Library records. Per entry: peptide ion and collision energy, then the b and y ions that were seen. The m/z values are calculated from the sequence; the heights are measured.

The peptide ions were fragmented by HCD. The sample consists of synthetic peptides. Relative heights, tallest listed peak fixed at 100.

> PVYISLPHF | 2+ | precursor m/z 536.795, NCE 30
166.0863	16	y1
197.1284	67	b2
303.1452	15	y2
360.1918	27	b3
400.1979	100	y3
454.2554	6	b8++
473.2758	4	b4
513.2820	5	y4
560.3079	3	b5
600.3140	27	y5
673.3920	3	b6
713.3981	24	y6
770.4447	3	b7
876.4614	74	y7
907.5036	2	b8
975.5298	15	y8

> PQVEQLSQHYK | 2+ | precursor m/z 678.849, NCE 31
147.1128	7	y1
226.1186	100	b2
310.1761	19	y2
325.1870	28	b3
447.2350	22	y3
454.2296	15	b4
524.2645	16	b9++
566.2933	3	y9++
575.2936	4	y4
582.2882	7	b5
605.7962	7	b10++
630.3226	9	y10++
662.3256	29	y5
695.3723	7	b6
775.4097	18	y6
782.4043	3	b7
903.4683	15	y7
910.4629	4	b8
1032.5109	44	y8
1047.5217	6	b9
1131.5793	63	y9
1210.5851	1	b10
1259.6378	7	y10

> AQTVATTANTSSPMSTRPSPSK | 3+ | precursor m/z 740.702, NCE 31
147.1128	4	y1
200.1030	76	b2
301.1506	37	b3
331.1976	14	y3
471.2562	4	b5
515.2824	13	y5
544.2819	20	y10++
587.7979	10	y11++
631.3139	8	y12++
671.3835	8	y6
681.8377	11	y13++
738.8592	14	y14++
772.4312	9	y7
774.3777	17	y15++
824.9016	23	y16++
853.4124	4	b17++
858.4316	5	b9
859.4632	21	y8
875.4254	33	y17++
901.9387	19	b18++
910.9440	44	y18++
959.4792	4	b10
960.4782	18	y19++
990.5037	9	y9
1011.0020	28	y20++
1087.5564	100	y10
1174.5885	36	y11
1261.6205	45	y12
1362.6682	21	y13
1476.7111	22	y14
1547.7483	8	y15
1648.7959	4	y16

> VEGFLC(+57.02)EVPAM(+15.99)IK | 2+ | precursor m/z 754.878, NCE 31
147.1128	9	y1
229.1183	30	b2
260.1969	9	y2
286.1397	29	b3
407.2323	7	y3
433.2082	11	b4
478.2694	4	y4
482.2355	5	y8++
538.7776	3	y9++
546.2922	5	b5
575.3221	100	y5
674.3906	21	y6
706.3229	4	b6
803.4332	15	y7
835.3655	6	b7
934.4339	4	b8
963.4638	40	y8
1076.5479	20	y9
1223.6163	3	y10
1280.6377	10	y11

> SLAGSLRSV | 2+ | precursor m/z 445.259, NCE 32
201.1234	28	b2
272.1605	3	b3
361.2194	2	y3
474.3035	4	y4
561.3355	8	y5
618.3569	39	y6
689.3940	100	y7

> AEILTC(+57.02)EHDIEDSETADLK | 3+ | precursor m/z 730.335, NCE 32
147.1128	29	y1
201.0870	100	b2
260.1969	45	y2
314.1711	40	b3
375.2238	13	y3
446.2609	8	y4
547.3086	16	y5
676.3512	4	y6
686.8150	22	y12++
751.3363	8	y13++
763.3832	19	y7
831.3516	28	y14++
878.4102	21	y8
881.8754	95	y15++
938.4175	77	y16++
994.9595	50	y17++
1007.4528	25	y9
1120.5369	15	y10
1235.5637	24	y11
1372.6227	12	y12
1501.6653	5	y13

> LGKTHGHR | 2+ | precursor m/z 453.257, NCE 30
171.1128	5	b2
175.1190	48	y1
253.6328	9	y4++
299.2078	12	b3
304.1566	18	y5++
312.1779	9	y2
368.2041	38	y6++
369.1993	49	y3
396.7148	94	y7++
400.2554	20	b4
506.2582	75	y4
537.3143	7	b5
594.3358	3	b6
607.3059	100	y5
731.3947	13	b7
735.4009	13	y6
792.4224	22	y7